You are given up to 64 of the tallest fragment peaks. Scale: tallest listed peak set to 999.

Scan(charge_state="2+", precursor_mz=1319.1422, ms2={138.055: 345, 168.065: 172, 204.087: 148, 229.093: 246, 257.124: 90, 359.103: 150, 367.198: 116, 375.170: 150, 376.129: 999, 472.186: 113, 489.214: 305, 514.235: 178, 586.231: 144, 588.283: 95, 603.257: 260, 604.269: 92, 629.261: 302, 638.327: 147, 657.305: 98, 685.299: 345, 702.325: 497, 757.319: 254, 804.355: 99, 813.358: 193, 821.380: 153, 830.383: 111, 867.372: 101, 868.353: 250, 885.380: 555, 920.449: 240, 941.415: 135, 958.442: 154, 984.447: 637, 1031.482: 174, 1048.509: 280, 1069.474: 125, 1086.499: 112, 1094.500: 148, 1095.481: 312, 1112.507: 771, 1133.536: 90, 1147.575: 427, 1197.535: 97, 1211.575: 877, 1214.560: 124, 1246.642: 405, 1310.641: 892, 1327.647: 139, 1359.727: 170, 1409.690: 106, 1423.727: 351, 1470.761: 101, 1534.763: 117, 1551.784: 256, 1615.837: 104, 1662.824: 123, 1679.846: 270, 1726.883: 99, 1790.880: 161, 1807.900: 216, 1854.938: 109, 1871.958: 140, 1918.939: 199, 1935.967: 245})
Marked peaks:
- 229.093: b2
- 257.124: internal QQ
- 359.103: b3-NH3
- 367.198: y3
- 375.170: internal NM(ox)I
- 376.129: b3
- 472.186: b4-NH3
- 489.214: b4
- 514.235: y4
- 586.231: b5-NH3
- 603.257: b5
- 604.269: b5 M+1
- 629.261: y5
- 638.327: b6-CH4SO
- 685.299: b6-NH3
- 702.325: b6
- 757.319: y6
- 813.358: b7-NH3
- 821.380: y7-CH4SO
- 830.383: b7
- 867.372: y7-H2O
- 868.353: y7-NH3
- 885.380: y7
- 920.449: y8-CH4SO
- 941.415: b8-NH3
- 958.442: b8
- 984.447: y8
- 1048.509: y9-CH4SO
- 1069.474: b9-NH3
- 1086.499: b9
- 1094.500: y9-H2O
- 1095.481: y9-NH3
- 1112.507: y9
- 1147.575: y10-CH4SO
- 1197.535: b10-NH3
- 1211.575: y10
- 1214.560: b10
- 1246.642: y11-CH4SO
- 1310.641: y11
- 1327.647: b11
- 1359.727: y12-CH4SO
- 1409.690: b12-NH3
- 1423.727: y12
- 1534.763: y13-NH3
- 1551.784: y13
- 1615.837: y14-CH4SO
- 1662.824: y14-NH3
- 1679.846: y14
- 1790.880: y15-NH3
- 1807.900: y15
- 1871.958: y16-CH4SO
- 1918.939: y16-NH3
- 1935.967: y16
Candidate peptides: {"NNM(ox)INVQQQQIVVQVQQDM(ox)YGK": "99%"}
Modifications: oxidation on M3 and oxidation on M19
Formula: C110H181N33O38S2
Precursor error: +0.4 ppm
Backbone bonds with an ion: 18 of 21
Observed mass: 2636.270 Da
Order taken from the database: Y20-K22

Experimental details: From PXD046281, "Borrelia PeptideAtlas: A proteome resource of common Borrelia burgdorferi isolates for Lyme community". The sample originates from Borreliella burgdorferi. The sample: run type: fraction series; strain: B31-5A4; extract: total proteome, high pH reversed-phase fractionation; fraction: fraction 4.